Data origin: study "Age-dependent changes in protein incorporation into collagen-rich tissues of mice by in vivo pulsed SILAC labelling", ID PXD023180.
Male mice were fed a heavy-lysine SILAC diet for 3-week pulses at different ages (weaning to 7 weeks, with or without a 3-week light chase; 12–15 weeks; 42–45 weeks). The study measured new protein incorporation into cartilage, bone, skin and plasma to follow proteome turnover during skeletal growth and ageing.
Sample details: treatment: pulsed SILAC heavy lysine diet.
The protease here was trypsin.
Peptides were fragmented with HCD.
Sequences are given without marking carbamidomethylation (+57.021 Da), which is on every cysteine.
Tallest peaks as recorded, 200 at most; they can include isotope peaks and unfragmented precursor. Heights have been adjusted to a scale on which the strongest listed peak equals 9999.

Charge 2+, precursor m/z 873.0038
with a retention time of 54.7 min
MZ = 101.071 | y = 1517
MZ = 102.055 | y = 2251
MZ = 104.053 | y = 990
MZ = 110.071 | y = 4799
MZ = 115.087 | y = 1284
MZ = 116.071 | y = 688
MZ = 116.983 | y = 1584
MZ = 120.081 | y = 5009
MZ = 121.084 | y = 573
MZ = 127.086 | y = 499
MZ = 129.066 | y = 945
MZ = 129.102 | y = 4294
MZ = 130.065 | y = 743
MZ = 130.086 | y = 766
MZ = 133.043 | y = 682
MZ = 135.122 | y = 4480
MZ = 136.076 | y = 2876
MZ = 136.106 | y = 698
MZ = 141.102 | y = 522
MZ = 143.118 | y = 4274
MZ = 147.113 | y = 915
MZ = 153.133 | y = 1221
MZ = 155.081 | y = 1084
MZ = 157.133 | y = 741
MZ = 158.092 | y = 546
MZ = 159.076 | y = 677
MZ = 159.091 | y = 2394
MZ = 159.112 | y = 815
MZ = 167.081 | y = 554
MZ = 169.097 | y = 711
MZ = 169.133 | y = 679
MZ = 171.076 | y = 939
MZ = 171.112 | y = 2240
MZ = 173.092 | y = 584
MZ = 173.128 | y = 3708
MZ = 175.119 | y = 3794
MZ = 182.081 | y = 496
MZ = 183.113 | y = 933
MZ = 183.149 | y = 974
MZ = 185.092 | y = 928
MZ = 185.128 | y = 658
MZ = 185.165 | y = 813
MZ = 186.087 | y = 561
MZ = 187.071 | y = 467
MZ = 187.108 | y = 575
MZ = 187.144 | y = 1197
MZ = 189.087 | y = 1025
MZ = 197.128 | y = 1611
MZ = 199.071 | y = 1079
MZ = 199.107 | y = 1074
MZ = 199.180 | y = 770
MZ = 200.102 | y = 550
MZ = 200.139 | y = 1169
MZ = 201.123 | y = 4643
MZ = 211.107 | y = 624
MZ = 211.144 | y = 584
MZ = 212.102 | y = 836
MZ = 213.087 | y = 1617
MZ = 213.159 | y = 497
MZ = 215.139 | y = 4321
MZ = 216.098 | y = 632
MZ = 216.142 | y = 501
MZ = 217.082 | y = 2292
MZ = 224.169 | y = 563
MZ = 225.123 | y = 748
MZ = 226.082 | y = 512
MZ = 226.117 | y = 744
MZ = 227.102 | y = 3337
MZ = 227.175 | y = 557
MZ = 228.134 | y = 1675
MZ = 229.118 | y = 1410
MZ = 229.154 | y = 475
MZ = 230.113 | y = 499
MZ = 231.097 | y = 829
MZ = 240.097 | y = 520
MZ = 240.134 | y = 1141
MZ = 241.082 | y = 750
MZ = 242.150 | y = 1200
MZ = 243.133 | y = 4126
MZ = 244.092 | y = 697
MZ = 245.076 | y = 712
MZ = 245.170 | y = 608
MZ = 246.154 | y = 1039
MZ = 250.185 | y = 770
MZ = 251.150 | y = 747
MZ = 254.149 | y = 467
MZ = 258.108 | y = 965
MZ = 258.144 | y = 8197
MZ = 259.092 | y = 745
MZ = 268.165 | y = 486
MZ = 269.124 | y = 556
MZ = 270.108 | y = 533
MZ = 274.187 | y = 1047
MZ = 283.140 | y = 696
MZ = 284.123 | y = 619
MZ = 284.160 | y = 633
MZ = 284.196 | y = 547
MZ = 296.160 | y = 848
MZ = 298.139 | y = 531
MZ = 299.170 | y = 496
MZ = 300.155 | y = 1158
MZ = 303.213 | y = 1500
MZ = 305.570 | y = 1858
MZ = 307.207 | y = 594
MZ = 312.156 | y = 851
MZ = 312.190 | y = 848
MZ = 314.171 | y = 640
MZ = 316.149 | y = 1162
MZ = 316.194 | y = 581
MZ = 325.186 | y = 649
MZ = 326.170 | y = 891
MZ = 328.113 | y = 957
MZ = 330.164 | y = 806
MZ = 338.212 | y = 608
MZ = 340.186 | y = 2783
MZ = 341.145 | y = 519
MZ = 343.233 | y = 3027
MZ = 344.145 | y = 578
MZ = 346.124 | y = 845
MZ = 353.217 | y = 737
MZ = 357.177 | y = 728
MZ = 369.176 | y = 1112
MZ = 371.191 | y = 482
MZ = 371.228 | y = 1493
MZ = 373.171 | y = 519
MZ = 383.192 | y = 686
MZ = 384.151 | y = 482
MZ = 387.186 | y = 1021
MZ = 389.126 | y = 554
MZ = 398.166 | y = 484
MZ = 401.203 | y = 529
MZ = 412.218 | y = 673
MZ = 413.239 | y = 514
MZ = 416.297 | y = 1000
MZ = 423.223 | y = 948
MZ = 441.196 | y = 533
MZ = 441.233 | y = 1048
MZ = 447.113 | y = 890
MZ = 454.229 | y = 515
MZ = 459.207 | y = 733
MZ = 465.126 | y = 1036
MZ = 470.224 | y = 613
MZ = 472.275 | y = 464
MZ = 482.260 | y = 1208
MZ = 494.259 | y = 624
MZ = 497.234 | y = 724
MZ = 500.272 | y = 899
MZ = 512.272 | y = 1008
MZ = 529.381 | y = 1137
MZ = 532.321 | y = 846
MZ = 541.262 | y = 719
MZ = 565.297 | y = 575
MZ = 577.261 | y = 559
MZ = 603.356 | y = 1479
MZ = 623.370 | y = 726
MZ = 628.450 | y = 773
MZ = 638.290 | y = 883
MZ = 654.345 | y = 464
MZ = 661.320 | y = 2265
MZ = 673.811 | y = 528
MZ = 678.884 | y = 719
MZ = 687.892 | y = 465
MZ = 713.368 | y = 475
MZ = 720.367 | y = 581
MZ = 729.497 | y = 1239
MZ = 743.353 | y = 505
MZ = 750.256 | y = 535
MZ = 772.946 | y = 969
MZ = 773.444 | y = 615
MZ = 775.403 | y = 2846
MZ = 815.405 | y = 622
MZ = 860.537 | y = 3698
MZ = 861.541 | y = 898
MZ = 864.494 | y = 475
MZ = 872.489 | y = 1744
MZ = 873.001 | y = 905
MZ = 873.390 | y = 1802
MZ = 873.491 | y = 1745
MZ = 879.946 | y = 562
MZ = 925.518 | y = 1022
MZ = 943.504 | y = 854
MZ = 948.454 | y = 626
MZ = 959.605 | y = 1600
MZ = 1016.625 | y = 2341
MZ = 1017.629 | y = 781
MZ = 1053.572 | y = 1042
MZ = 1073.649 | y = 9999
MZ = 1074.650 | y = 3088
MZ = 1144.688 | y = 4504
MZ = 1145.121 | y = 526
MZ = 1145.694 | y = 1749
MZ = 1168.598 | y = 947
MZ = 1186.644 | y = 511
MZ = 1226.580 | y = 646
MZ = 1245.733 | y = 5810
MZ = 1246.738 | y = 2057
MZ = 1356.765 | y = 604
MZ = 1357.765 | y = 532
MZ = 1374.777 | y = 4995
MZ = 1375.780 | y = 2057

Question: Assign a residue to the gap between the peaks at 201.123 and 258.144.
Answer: Gap: 57.021 | Match: glycine (G) | Residue mass: 57.021

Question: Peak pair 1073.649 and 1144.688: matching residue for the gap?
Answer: Here the gap is 71.039, a match for alanine (A) with its residue mass of 71.037.

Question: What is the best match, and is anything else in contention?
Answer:
* SLGIETAGGVMTVLIKR | fairly confident
* SLGLETAGGVMTVLIKR | doubtful
Mass alone cannot separate the I and L versions.

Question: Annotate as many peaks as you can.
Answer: 102.055 is immonium E, 104.053 is immonium M, 158.092 is y1-NH3, 173.128 is a2, 175.119 is y1, 183.113 is b2-H2O, 186.087 is internal-AGG, 201.123 is b2, 212.102 is internal-TAG-H2O, 230.113 is internal-TAG, 240.134 is b3-H2O, 258.144 is b3, 284.196 is internal-LGI, 300.155 is internal-GIE, 303.213 is y2, 343.233 is a4, 353.217 is b4-H2O, 371.228 is b4, 401.203 is internal-GIET, 413.239 is internal-LGIE, 416.297 is y3, 472.275 is a5, 482.260 is b5-H2O, 500.272 is b5, 529.381 is y4, 623.370 is y12 2+, 628.450 is y5, 654.345 is b7-H2O, 678.884 is y13-H2O 2+, 687.892 is y13 2+, 729.497 is y6, 772.946 is y15 2+, 773.444 is y15 2+ M+1, 860.537 is y7, 861.541 is y7 M+1, 864.494 is p-NH3 2+, 873.001 is p 2+, 959.605 is y8, 1016.625 is y9, 1017.629 is y9 M+1, 1073.649 is y10, 1074.650 is y10 M+1, 1144.688 is y11, 1145.694 is y11 M+1, 1245.733 is y12, 1246.738 is y12 M+1, 1356.765 is y13-H2O, 1357.765 is y13-H2O M+1, 1374.777 is y13, 1375.780 is y13 M+1

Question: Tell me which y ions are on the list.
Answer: y1, y2, y3, y4, y5, y6, y7, y8, y9, y10, y11, y12, y13 and y15.

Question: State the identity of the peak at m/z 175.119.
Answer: Identity of m/z 175.119: y1 - the last residue (R), charge 1+.

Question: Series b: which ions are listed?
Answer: b2, b3, b4 and b5.

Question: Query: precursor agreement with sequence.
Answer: Calculation gives m/z 873.0031, hence an error of +0.8 ppm.